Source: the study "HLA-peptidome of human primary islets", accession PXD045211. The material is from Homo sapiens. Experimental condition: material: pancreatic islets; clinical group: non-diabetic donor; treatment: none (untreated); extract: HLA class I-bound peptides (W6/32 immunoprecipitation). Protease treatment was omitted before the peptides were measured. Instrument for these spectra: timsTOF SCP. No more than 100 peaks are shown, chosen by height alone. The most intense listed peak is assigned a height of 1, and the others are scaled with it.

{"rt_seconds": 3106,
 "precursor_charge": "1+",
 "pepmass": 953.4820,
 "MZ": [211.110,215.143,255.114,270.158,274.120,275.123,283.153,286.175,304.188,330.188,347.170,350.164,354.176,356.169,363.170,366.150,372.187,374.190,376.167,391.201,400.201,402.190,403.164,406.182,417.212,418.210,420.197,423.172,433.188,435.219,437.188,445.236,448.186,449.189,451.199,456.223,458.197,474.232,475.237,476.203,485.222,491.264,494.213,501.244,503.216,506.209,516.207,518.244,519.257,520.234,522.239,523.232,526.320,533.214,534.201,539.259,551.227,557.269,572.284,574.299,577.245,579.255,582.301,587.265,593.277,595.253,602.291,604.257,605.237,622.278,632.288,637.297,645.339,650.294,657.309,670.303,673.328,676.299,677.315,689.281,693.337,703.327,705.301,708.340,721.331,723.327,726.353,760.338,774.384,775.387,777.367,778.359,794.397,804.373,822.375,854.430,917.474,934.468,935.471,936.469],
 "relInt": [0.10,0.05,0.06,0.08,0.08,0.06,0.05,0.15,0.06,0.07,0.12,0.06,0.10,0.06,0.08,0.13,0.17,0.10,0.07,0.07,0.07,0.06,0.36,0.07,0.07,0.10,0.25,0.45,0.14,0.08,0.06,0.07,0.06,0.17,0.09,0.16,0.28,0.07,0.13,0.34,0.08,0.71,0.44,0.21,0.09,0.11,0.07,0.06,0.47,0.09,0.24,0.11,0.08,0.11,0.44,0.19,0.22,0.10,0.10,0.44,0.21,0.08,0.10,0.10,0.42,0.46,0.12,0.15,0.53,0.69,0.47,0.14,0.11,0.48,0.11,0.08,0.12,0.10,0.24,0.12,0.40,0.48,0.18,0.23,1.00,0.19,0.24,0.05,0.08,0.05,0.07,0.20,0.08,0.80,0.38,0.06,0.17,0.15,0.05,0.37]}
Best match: VQGSFMATI 99%
Formula: C42H68N10O13S
Precursor mass error: +6.2 ppm
Share of listed intensity explained: 41%
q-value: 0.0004
Protein match: Cytokine-like nuclear factor N-PAC (GLYR1, Q49A26)
Residues: 443-451
Taxon: Homo sapiens
Order not fixed by the main ion series: G3-S4
Peak identities: 215.143 = y2-H2O; 286.175 = y3-H2O; 304.188 = y3; 354.176 = b4-H2O; 366.150 = internal-SFM; 372.187 = b4; 417.212 = y4-H2O; 423.172 = internal-GSFM; 435.219 = y4; 437.188 = internal-SFMA; 451.199 = internal-FMAT; 491.264 = a5; 501.244 = b5-H2O; 519.257 = b5; 582.301 = y5; 632.288 = b6-H2O; 650.294 = b6; 693.337 = a7; 703.327 = b7-H2O; 708.340 = y7-H2O; 721.331 = b7; 726.353 = y7; 794.397 = a8; 804.373 = b8-H2O; 822.375 = b8; 854.430 = y8; 936.469 = precursor-NH3